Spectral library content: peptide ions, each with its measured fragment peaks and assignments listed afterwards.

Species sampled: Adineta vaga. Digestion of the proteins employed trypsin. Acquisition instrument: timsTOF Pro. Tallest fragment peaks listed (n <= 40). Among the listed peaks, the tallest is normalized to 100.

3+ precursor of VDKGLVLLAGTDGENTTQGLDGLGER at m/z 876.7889
361.1845; 17 = y3 | 513.3078; 13 = b5 | 523.2658; 13 = y10 2+ | 531.2912; 24 = y5
532.2869; 8 | 612.3724; 31 = b6 | 646.3181; 38 = y6 | 685.8716; 9
725.4571; 28 = b7 | 759.4018; 22 = y7 | 765.3904; 8 | 772.4119; 10
792.4189; 15 = b16 2+ | 816.4232; 100 = y8 | 825.4423; 9 | 834.4365; 11 = b17-NH3 2+
838.5410; 41 = b8 | 860.3916; 17 = y17 2+ | 864.7804; 9 | 870.7817; 21 = precursor-H2O 3+
871.1198; 49 = precursor-NH3 3+ | 871.7252; 9 | 871.8016; 8 | 878.7718; 12
895.9148; 19 = y18 2+ | 906.9736; 15 = b18 2+ | 909.5761; 27 = b9 | 927.4488; 10 = y9-NH3
935.9810; 19 | 944.4808; 46 = y9 | 952.4617; 13 = y19 2+ | 987.9409; 8
988.4388; 15 | 992.5175; 8 | 1045.5288; 22 = y10 | 1049.5372; 9 = b21 2+
1109.0065; 9 | 1202.0472; 10 | 1261.6202; 8 | 1368.7347; 12 = b14
Match confidence: very strong

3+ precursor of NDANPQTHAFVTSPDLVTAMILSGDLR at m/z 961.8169
288.2032; 13 = y2 | 415.1575; 20 = b4 | 460.2532; 64 = y4 | 547.2853; 97 = y5
598.2802; 13 = b11 2+ | 613.3204; 16 | 639.7990; 12 = b12-H2O 2+ | 640.2993; 13 = b12-H2O 2+ M+1
648.8031; 18 = b12 2+ | 660.3684; 100 = y6 | 674.8056; 11 | 683.3132; 31 = b13-H2O 2+
692.3201; 12 = b13 2+ | 692.8209; 14 = b13 2+ M+1 | 750.9090; 41 = y14 2+ | 773.4527; 72 = y7
794.4262; 18 = y15 2+ | 798.3597; 22 = b15 2+ | 840.9050; 13 | 854.9008; 44 = b16 2+
895.4299; 11 = b17-H2O 2+ | 904.4343; 49 = b17 2+ | 904.4931; 63 = y8 | 904.9377; 62 = b17 2+ M+1
945.9522; 20 = b18-H2O 2+ | 954.9605; 25 = b18 2+ | 955.8140; 10 = precursor-H2O 3+ | 975.5292; 55 = y9
981.4733; 31 = b19-H2O 2+ | 990.4795; 27 = b19 2+ | 1055.9983; 28 = b20 2+ | 1076.5780; 77 = y10
1096.4795; 16 = b10 | 1112.5383; 26 = b21 2+ | 1169.0801; 20 = b22 2+ | 1175.6479; 20 = y11
1195.5527; 23 = b11 | 1212.5995; 11 = b23 2+ | 1296.5966; 16 = b12 | 1383.6259; 15 = b13
Match confidence: very strong

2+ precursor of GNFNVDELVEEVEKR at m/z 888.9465
262.1194; 7 | 287.0880; 18 | 358.1617; 11 = internal DEL | 386.1573; 43
416.1582; 7 = b4-NH3 | 432.2567; 11 = y3 | 433.1832; 13 = b4 | 495.2084; 8
504.2589; 13 = a5 | 514.2161; 31 | 531.3270; 12 = y4 | 532.2535; 22 = b5
533.2487; 9 | 585.2531; 100 | 630.2543; 9 = b6-NH3 | 639.2578; 10
660.3649; 17 = y5 | 698.3367; 45 | 729.8758; 12 = y12 2+ | 753.3024; 15
759.2980; 8 = b7-NH3 | 776.3187; 11 = b7 | 789.4089; 40 = y6 | 797.4026; 18
803.4099; 18 = y13 2+ | 865.9219; 6 | 868.3292; 38 | 872.4041; 9
879.9357; 8 = precursor-H2O 2+ | 880.4309; 23 = precursor-NH3 2+ | 981.4126; 41 | 1001.5636; 22 = y8
1080.4818; 34 | 1130.6034; 18 = y9 | 1193.5654; 21 | 1195.5626; 10
1245.6327; 30 = y10 | 1247.6213; 13 | 1264.6007; 12 | 1392.6635; 7
Match confidence: very strong

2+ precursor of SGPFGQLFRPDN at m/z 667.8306
217.1324; 8 = internal PF-CO | 224.1019; 7 = b3-H2O | 242.1142; 7 = b3 | 245.1293; 9 = internal PF
345.1443; 22 = y3 | 346.1405; 7 | 361.1890; 22 = a4 | 389.1793; 7 = b4
428.1898; 16 = b5-H2O | 463.2329; 6 | 501.2427; 29 = y4 | 516.2557; 9 = internal FRPD
528.2938; 8 | 540.2364; 7 | 556.2543; 6 = b6-H2O | 574.2665; 13 = b6
587.2914; 6 = y10-NH3 2+ | 587.7899; 11 | 595.8031; 84 = y10 2+ | 623.9570; 6
624.3121; 20 = y11 2+ | 648.3087; 93 = y5 | 658.8218; 14 = precursor-H2O 2+ | 660.7930; 8
687.3497; 15 = b7 | 745.3952; 8 | 757.3931; 6 | 761.3925; 77 = y6
834.4212; 10 = b8 | 889.4481; 26 = y7 | 897.4554; 8 | 929.4515; 11 = y8-NH3
930.4435; 8 | 931.4495; 8 | 946.4729; 100 = y8 | 990.5157; 29 = b9
994.4877; 8 | 1010.5256; 8 | 1076.5220; 7 = y9-NH3 | 1093.5427; 33 = y9
Match confidence: very strong

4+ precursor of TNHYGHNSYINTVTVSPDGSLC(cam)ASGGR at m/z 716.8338
376.1926; 28 = y4 | 447.2310; 27 = y5 | 456.1912; 15 = b8 2+ | 528.9097; 15
529.2526; 12 | 529.7395; 15 = y11-H2O 2+ | 535.2523; 19 | 538.7452; 44 = y11 2+
539.2460; 45 = y11 2+ M+1 | 573.7561; 11 | 582.2604; 37 = y12 2+ | 582.7704; 15
594.2772; 21 | 607.2631; 100 = y6 | 651.2901; 15 = b11 2+ | 651.7876; 27
692.8057; 17 = b12-H2O 2+ | 693.3073; 28 = b12-NH3 2+ | 701.8105; 32 = b12 2+ | 718.6907; 48
720.3445; 24 = y7 | 730.3348; 10 | 742.3361; 14 = b13-H2O 2+ | 751.3449; 26 = b13 2+
753.8621; 13 | 784.3555; 15 | 792.8629; 48 = b14-H2O 2+ | 801.3458; 13
801.8732; 29 = b14 2+ | 802.3716; 32 = b14 2+ M+1 | 842.4017; 25 = b15-H2O 2+ | 859.9259; 13
860.4355; 25 | 864.4071; 24 = y9 | 883.3707; 13 | 895.4218; 17
979.4277; 24 = y10 | 1076.4819; 52 = y11 | 1163.5139; 11 = y12 | 1164.5132; 14 = y12 M+1
Match confidence: very strong